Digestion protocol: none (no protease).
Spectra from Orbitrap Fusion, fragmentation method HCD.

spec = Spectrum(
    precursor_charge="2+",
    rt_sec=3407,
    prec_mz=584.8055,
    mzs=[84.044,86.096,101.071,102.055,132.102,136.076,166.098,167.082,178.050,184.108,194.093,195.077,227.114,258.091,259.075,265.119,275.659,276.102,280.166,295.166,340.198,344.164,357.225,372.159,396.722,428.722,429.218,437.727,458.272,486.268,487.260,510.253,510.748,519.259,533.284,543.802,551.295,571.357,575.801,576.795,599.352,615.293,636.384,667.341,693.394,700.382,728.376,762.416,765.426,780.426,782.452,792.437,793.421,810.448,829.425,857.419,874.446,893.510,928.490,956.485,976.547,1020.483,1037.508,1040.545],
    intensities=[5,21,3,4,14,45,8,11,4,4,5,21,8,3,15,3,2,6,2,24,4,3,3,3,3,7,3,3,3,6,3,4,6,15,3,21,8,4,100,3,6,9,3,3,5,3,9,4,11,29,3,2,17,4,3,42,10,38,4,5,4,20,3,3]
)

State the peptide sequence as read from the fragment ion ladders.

The 2+ precursor ion, m/z 584.8055, has neutral mass 1167.596 Da.

We read the y series from the C-terminus, starting from water plus a proton (19.018):
y1 132.102: +113.084 = L/I
y2 295.166: +163.064 = Y
y 693.394: +398.228 = a gap, left open
y 780.426: +87.032 = S
y 893.510: +113.084 = L/I
y 1040.545: +147.035 = M(+15.99)
Beyond the last y ion, up to the whole peptide (MH+): 128.06 = Q

b series, reading in from the N-terminus, initial value a proton (1.007):
b2 276.102: +275.095 = a gap, perhaps M(+15.99) + Q
b 874.446: +598.344 = a gap, left open
b 1037.508: +163.062 = Y
Last b -> MH+ - H2O (whole peptide): 113.09 = L/I

Result: QM[+15.9949]LS[gap 398.228]YL, incomplete where a mass is shown. Read L as L or I.

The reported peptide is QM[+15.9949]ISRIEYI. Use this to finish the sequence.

Gap 398.228 -> RIE (398.228)
Whole peptide: calculated 1167.596 Da, measured 1167.596.

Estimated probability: 99%
Assigned peaks: 84.04 = imm. E-H2O; 86.10 = imm. L/I; 101.07 = a1; 102.06 = imm. E; 132.10 = y1; 136.08 = imm. Y; 258.09 = b2-H2O; 259.08 = b2-NH3; 276.10 = b2; 295.17 = y2; 357.23 = int ISR; 372.16 = b3-NH3; 428.72 = b7-H2O^2; 437.73 = b7^2; 486.27 = int SRIE; 510.25 = b8-H2O^2; 510.75 = b8-NH3^2; 519.26 = b8^2; 575.80 = p-H2O^2; 615.29 = b5-NH3; 693.39 = y5; 728.38 = b6-NH3; 762.42 = y6-H2O; 780.43 = y6; 810.45 = b7-CH4SO; 857.42 = b7-NH3; 874.45 = b7; 893.51 = y7; 976.55 = y8-CH4SO; 1020.48 = b8-NH3; 1037.51 = b8; 1040.55 = y8